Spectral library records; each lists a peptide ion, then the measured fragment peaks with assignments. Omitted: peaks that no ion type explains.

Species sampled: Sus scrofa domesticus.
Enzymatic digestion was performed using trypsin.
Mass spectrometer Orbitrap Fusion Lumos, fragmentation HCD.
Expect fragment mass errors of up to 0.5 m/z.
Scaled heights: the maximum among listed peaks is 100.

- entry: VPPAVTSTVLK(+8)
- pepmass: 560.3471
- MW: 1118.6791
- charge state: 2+
m/e, Int., annotation
155.10, 2.7, y1
169.10, 36.9, a2
197.14, 27.4, b2
268.20, 3.7, y2
462.38, 16.0, y9(2+)
510.95, 100.0, y10(2+)
555.22, 2.2, y5
638.31, 2.4, y6-H2O
656.44, 5.9, y6
657.33, 1.9, y6+i
753.21, 2.4, b8
755.34, 4.5, y7
756.32, 1.6, y7+i
826.51, 4.9, y8
827.37, 2.0, y8+i
923.45, 83.3, y9
924.41, 34.5, y9+i
1020.56, 2.4, y10
$$$$
Certainty: 99%

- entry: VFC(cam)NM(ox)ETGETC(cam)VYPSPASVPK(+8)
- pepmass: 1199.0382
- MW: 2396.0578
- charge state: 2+
m/e, Int., annotation
234.08, 18.2, y2-H2O
252.24, 74.6, y2
407.03, 17.0, b3
438.22, 18.1, y4
509.13, 25.6, y5
521.20, 22.0, b4
606.31, 43.0, y6
790.37, 100.0, y8
953.43, 74.1, y9
954.45, 52.3, y9+i
1313.56, 20.7, y12
1499.60, 18.8, y14
$$$$
Certainty: 99%